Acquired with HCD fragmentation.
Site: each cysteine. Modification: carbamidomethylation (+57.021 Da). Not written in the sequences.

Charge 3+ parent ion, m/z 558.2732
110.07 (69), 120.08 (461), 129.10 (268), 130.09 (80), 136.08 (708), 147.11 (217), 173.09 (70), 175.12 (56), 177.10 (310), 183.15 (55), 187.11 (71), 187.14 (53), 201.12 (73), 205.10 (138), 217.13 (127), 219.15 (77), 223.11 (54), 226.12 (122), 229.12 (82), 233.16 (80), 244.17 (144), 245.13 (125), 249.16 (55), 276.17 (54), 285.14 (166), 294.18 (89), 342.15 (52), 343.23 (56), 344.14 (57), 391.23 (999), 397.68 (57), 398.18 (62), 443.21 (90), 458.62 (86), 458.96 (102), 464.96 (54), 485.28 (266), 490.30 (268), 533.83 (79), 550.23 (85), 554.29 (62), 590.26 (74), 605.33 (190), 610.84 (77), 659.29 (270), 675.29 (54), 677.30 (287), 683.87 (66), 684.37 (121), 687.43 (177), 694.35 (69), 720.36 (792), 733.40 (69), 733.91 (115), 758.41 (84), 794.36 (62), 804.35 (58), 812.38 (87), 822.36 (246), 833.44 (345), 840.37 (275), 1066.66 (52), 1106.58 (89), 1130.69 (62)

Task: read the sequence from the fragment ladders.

For the precursor at m/z 558.2732 in charge state 3+, the neutral mass is 1671.798 Da.

y series, C-terminal end first, starting from the mass of water plus a proton (19.018):
y1 147.11: +128.09 = K
y2 294.18: +147.07 = F
y3 391.23: +97.05 = P
y4 490.30: +99.07 = V
y5 605.33: +115.03 = D
y6 720.36: +115.03 = D
y7 833.44: +113.08 = L/I
From the last y ion to the intact peptide (MH+): 839.37 = an unassigned stretch

b ladder from the N-terminus, baseline proton = 1.007:
b2 285.14: +284.13 = a gap consistent with F + H
b3 342.15: +57.01 = G
b4 443.21: +101.06 = T
b6 677.30: +234.09 = a gap consistent with A + Y, or F + S
b7 840.37: +163.07 = Y

Together the steps give [284.13]GT[234.09]YLDDVPFK, with each open stretch written as its mass. Any L could be I.

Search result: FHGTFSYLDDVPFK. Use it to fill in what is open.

284.13 Da is FH, whose residues add up to 284.127.
234.09 Da is FS, whose residues add up to 234.100.
Total: 1671.793 Da calculated, 1671.798 Da from the precursor.

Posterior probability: 99%
Fragment assignments: [(110.07, "imm. H"), (120.08, "imm. F"), (129.10, "y1-H2O"), (130.09, "y1-NH3"), (136.08, "imm. Y"), (147.11, "y1"), (201.12, "internal LD-CO"), (217.13, "internal PF-CO"), (229.12, "internal LD"), (245.13, "internal PF"), (276.17, "y2-H2O"), (285.14, "b2"), (294.18, "y2"), (342.15, "b3"), (344.14, "internal LDD"), (391.23, "y3"), (443.21, "b4"), (490.30, "y4"), (605.33, "y5"), (659.29, "b6-H2O"), (677.30, "b6"), (720.36, "y6"), (812.38, "a7"), (822.36, "b7-H2O"), (833.44, "y7"), (840.37, "b7")]